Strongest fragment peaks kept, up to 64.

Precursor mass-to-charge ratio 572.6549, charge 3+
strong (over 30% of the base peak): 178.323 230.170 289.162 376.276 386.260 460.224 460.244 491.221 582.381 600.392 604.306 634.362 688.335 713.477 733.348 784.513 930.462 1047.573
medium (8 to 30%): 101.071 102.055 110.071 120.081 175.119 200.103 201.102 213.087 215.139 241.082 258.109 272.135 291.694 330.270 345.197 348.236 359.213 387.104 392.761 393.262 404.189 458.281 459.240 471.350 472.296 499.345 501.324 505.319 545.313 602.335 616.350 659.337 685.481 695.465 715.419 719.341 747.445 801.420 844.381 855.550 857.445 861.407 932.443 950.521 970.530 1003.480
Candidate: (+229.16)-GVITIAAQELSDNR, 99%
PTMs: a TMT 6/10/11-plex tag on the N-terminus
Chemical formula: C70[13C]4H127N20[15N]O25
Mass error: +0.7 ppm
Bond coverage: 12 of 13
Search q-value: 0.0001
Source protein: Copine-2 (Cpne2, P59108)
Protein positions: 142-155
Stretches of unproven order: G1-V2
Identified fragments:
y(1)	175.119
y(2)	289.162
y(3)	404.189
y(4)	491.221
y(5)	604.306
y(6)	733.348
y(7)	861.407
y(8)	932.443
y(9)	1003.480
b(2)	386.260
b(3)	499.345
b(4)	600.392
b(5)	713.477
b(6)	784.513
b(7)	855.550
y(2)-NH3	272.135
y(7)-NH3	844.381
b(4)-H2O	582.381
b(5)-H2O	695.465
a(3)	471.350
a(5)	685.481
internal AQ	200.103
internal IT	215.139
internal QE	258.109
imm. Q	101.071
imm. E	102.055
intact tag	230.170

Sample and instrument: The sample comes from Mus musculus. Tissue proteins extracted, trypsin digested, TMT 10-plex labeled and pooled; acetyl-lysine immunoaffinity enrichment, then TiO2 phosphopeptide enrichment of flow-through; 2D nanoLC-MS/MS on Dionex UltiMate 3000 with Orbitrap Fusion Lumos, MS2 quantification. Experimental condition: strain: C57BL/6J; material: quadriceps muscle; extract: TiO2 phosphopeptide enrichment (acetyl-lysine flow-through); sex: male; mixed groups: young, aged, aged + Corylin, pooled reference. Proteins were cut into peptides with trypsin. The mass spectrometer used for acquisition was Orbitrap Fusion Lumos.